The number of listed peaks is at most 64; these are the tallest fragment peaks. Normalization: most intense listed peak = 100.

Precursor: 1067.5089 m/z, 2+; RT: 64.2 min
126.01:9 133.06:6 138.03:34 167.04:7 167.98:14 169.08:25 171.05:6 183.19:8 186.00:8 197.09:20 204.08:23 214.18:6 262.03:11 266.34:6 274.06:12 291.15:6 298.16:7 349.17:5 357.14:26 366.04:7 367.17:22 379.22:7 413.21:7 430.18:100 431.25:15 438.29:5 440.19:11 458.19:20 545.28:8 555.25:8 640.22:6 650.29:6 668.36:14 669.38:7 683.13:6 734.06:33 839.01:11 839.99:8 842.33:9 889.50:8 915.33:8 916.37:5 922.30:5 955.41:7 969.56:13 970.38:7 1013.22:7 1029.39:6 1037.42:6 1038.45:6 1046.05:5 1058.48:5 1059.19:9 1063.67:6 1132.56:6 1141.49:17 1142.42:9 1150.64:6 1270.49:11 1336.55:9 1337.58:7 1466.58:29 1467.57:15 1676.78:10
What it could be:
- PVC[+57.0215]TPLPVEGELC[+57.0215]HDPASR 99%
Modifications: carbamidomethylation on C3 and carbamidomethylation on C13
Elemental formula: C90H144N26O30S2
Calculated monoisotopic mass: 2132.9983 Da
Mass error: +2.3 ppm
Matched intensity: 60%
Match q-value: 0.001
Protein match: Dickkopf-related protein 3 (DKK3, Q9UBP4)
Residues: 229-247
Protein's organism: Homo sapiens
Precursor neutral mass: 2133.003 Da
Cleavage: one end was not made by the enzyme
Interpreted peaks:
126.01 9 ?
133.06 6 ?
138.03 34 ?
167.04 7 ?
167.98 14 ?
169.08 25 a2
171.05 6 ?
183.19 8 ?
186.00 8 ?
197.09 20 b2
204.08 23 ?
214.18 6 ?
262.03 11 y2
266.34 6 ?
274.06 12 ?
291.15 6 ?
298.16 7 ?
349.17 5 ?
357.14 26 b3
366.04 7 ?
367.17 22 ?
379.22 7 ?
413.21 7 y4-NH3
430.18 100 y4
431.25 15 y4 isotope
438.29 5 ?
440.19 11 b4-H2O
458.19 20 b4
545.28 8 y5
555.25 8 b5
640.22 6 a6
650.29 6 b6-H2O
668.36 14 b6
669.38 7 b6 isotope
683.13 6 ?
734.06 33 y13++
839.01 11 y15++
839.99 8 ?
842.33 9 y7
889.50 8 y16++
915.33 8 ?
916.37 5 ?
922.30 5 ?
955.41 7 y8
969.56 13 y17++
970.38 7 ?
1013.22 7 ?
1029.39 6 ?
1037.42 6 ?
1038.45 6 ?
1046.05 5 ?
1058.48 5 precursor-H2O++
1059.19 9 ?
1063.67 6 ?
1132.56 6 ?
1141.49 17 y10
1142.42 9 y10 isotope
1150.64 6 ?
1270.49 11 y11
1336.55 9 ?
1337.58 7 ?
1466.58 29 y13
1467.57 15 y13 isotope
1676.78 10 y15

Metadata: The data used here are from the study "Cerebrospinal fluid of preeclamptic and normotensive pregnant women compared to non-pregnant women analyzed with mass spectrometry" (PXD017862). Species sampled: Homo sapiens. Sample conditions: material: cerebrospinal fluid. Proteins were digested with trypsin. Acquisition: HCD on Orbitrap Fusion Lumos. Fragment m/z values are accurate only to about 0.5.